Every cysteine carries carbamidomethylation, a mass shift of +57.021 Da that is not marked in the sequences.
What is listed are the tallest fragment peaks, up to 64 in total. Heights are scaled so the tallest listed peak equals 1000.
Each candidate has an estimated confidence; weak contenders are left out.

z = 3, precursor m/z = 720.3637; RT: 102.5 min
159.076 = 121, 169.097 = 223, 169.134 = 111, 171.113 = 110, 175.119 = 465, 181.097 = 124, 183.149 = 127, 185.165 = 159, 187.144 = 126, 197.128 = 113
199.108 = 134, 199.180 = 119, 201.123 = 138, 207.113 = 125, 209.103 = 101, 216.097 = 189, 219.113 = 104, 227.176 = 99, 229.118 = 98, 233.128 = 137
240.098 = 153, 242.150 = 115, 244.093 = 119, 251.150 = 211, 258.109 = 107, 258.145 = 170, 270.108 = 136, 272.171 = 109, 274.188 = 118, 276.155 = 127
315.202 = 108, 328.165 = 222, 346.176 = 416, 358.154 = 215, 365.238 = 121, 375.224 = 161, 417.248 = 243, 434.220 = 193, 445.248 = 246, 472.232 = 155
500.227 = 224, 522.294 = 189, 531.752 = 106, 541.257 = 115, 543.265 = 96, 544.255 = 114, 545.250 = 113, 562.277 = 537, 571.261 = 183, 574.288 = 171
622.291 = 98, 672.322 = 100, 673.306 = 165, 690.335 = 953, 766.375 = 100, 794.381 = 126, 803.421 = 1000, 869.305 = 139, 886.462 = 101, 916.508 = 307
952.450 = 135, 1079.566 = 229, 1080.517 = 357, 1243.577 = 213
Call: GTEQQIHSAQYLLQQCVR, high
Modified residues: only the fixed ones
Theoretical neutral mass: 2158.0589 Da
Matched intensity: 51%
Bond coverage: 11 of 17
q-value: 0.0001
Protein match: Heterogeneous nuclear ribonucleoprotein K homolog (hrpk-1, P91277)
Protein's organism: Caenorhabditis elegans
Measured neutral mass: 2158.069 Da
Peak assignments:
159.076 = 121 b2, 169.097 = 223 n/a, 169.134 = 111 n/a, 171.113 = 110 n/a, 175.119 = 465 y1, 181.097 = 124 n/a, 183.149 = 127 n/a, 185.165 = 159 n/a, 187.144 = 126 n/a, 197.128 = 113 n/a
199.108 = 134 n/a, 199.180 = 119 LL-CO internal, 201.123 = 138 n/a, 207.113 = 125 n/a, 209.103 = 101 y3-NH3++, 216.097 = 189 n/a, 219.113 = 104 n/a, 227.176 = 99 LL internal, 229.118 = 98 n/a, 233.128 = 137 n/a
240.098 = 153 EQ-H2O internal, 242.150 = 115 QI internal, 244.093 = 119 n/a, 251.150 = 211 IH internal, 258.109 = 107 EQ internal, 258.145 = 170 n/a, 270.108 = 136 b3-H2O, 272.171 = 109 n/a, 274.188 = 118 y2, 276.155 = 127 n/a
315.202 = 108 n/a, 328.165 = 222 n/a, 346.176 = 416 n/a, 358.154 = 215 n/a, 365.238 = 121 n/a, 375.224 = 161 n/a, 417.248 = 243 n/a, 434.220 = 193 y3, 445.248 = 246 n/a, 472.232 = 155 n/a
500.227 = 224 n/a, 522.294 = 189 n/a, 531.752 = 106 b10-H2O++, 541.257 = 115 n/a, 543.265 = 96 n/a, 544.255 = 114 n/a, 545.250 = 113 y4-NH3, 562.277 = 537 y4, 571.261 = 183 n/a, 574.288 = 171 n/a
622.291 = 98 b11++, 672.322 = 100 n/a, 673.306 = 165 y5-NH3, 690.335 = 953 y5, 766.375 = 100 n/a, 794.381 = 126 b7, 803.421 = 1000 y6, 869.305 = 139 n/a, 886.462 = 101 n/a, 916.508 = 307 y7
952.450 = 135 b9, 1079.566 = 229 y8, 1080.517 = 357 b10, 1243.577 = 213 b11

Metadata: The study covers Caenorhabditis elegans and Homo sapiens. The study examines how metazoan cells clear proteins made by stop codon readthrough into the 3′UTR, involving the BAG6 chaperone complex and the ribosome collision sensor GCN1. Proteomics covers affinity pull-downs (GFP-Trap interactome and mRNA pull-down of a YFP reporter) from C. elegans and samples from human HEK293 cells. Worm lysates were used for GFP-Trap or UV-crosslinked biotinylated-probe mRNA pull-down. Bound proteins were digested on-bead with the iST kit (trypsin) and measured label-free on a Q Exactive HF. Cleavage enzyme: trypsin. Precursors were fragmented using HCD; instrument: Q Exactive HF.